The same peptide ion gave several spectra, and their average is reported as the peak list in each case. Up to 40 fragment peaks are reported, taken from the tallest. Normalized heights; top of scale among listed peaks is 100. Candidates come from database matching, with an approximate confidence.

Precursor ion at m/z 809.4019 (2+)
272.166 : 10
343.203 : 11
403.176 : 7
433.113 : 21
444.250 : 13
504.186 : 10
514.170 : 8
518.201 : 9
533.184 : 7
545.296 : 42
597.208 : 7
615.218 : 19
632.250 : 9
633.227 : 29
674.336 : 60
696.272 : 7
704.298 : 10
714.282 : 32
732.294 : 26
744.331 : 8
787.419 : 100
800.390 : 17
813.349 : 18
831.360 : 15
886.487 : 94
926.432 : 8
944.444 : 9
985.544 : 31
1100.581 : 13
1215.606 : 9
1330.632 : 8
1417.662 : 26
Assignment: TVSDDDVVLETTAPR (confidence 0.99)
Order not shown by the fragments: T1-V2, P14-R15
Assigned peaks:
272.166 : 10 y2
343.203 : 11 y3
403.176 : 7 b4
433.113 : 21 int. SDDD
444.250 : 13 y4
504.186 : 10 ?
514.170 : 8 ?
518.201 : 9 b5
533.184 : 7 ?
545.296 : 42 y5
597.208 : 7 ?
615.218 : 19 b6-H2O
632.250 : 9 ?
633.227 : 29 b6
674.336 : 60 y6
696.272 : 7 ?
704.298 : 10 a7
714.282 : 32 b7-H2O
732.294 : 26 b7
744.331 : 8 ?
787.419 : 100 y7
800.390 : 17 p-H2O(2+)
813.349 : 18 b8-H2O
831.360 : 15 b8
886.487 : 94 y8
926.432 : 8 b9-H2O
944.444 : 9 b9
985.544 : 31 y9
1100.581 : 13 y10
1215.606 : 9 y11
1330.632 : 8 y12
1417.662 : 26 y13

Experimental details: The material is from Zea mays. The technique used to fragment the peptides was CID.